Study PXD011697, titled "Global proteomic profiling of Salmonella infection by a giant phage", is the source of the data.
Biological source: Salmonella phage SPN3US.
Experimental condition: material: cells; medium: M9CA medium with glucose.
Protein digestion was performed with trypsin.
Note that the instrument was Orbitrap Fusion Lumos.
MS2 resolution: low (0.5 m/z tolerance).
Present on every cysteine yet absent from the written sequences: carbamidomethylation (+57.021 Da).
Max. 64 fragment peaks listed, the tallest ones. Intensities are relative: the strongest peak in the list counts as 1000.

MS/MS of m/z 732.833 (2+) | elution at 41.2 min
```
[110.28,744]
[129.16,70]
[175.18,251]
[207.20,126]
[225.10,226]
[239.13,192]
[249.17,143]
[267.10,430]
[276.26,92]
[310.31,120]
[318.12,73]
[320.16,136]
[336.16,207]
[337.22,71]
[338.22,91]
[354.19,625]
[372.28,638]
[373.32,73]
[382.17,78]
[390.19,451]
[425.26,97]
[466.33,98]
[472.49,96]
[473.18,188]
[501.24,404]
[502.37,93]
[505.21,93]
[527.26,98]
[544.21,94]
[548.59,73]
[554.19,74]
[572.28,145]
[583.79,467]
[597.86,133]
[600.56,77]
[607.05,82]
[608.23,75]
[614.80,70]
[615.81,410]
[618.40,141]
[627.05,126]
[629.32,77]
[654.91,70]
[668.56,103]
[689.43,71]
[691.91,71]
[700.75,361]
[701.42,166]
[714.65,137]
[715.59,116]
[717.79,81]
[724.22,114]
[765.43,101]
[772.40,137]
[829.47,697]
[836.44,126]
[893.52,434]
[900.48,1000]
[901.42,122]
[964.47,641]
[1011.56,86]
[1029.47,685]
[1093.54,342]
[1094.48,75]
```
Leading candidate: FSHEAGAM[+15.9949]LDNTR
Confidence: 99%
Mods: oxidation on M8; Chemical formula: C60H93N19O22S; Monoisotopic mass: 1463.6463 Da; Matched intensity: 52%; Backbone bonds with an ion: 11 of 12; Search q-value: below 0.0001; Observed mass: 1463.651 Da; Order taken from the database: F1-S2
Matched peaks:
```
[110.28,744] (imm H)
[129.16,70] (n/a)
[175.18,251] (y1)
[207.20,126] (a2)
[225.10,226] (n/a)
[239.13,192] (n/a)
[249.17,143] (n/a)
[267.10,430] (n/a)
[276.26,92] (y2)
[310.31,120] (n/a)
[318.12,73] (n/a)
[320.16,136] (n/a)
[336.16,207] (n/a)
[337.22,71] (n/a)
[338.22,91] (n/a)
[354.19,625] (b3-H2O)
[372.28,638] (b3)
[373.32,73] (n/a)
[382.17,78] (n/a)
[390.19,451] (y3)
[425.26,97] (n/a)
[466.33,98] (n/a)
[472.49,96] (n/a)
[473.18,188] (a4)
[501.24,404] (b4)
[502.37,93] (b4 M+1)
[505.21,93] (y4)
[527.26,98] (n/a)
[544.21,94] (a5)
[548.59,73] (n/a)
[554.19,74] (b5-H2O)
[572.28,145] (b5)
[583.79,467] (n/a)
[597.86,133] (n/a)
[600.56,77] (n/a)
[607.05,82] (n/a)
[608.23,75] (n/a)
[614.80,70] (n/a)
[615.81,410] (y11^2)
[618.40,141] (y5)
[627.05,126] (n/a)
[629.32,77] (b6)
[654.91,70] (n/a)
[668.56,103] (n/a)
[689.43,71] (n/a)
[691.91,71] (n/a)
[700.75,361] (n/a)
[701.42,166] (n/a)
[714.65,137] (n/a)
[715.59,116] (n/a)
[717.79,81] (n/a)
[724.22,114] (precursor-H2O^2)
[765.43,101] (y6)
[772.40,137] (n/a)
[829.47,697] (b8-H2O)
[836.44,126] (y7)
[893.52,434] (y8)
[900.48,1000] (n/a)
[901.42,122] (n/a)
[964.47,641] (y9)
[1011.56,86] (n/a)
[1029.47,685] (n/a)
[1093.54,342] (y10)
[1094.48,75] (y10 M+1)
```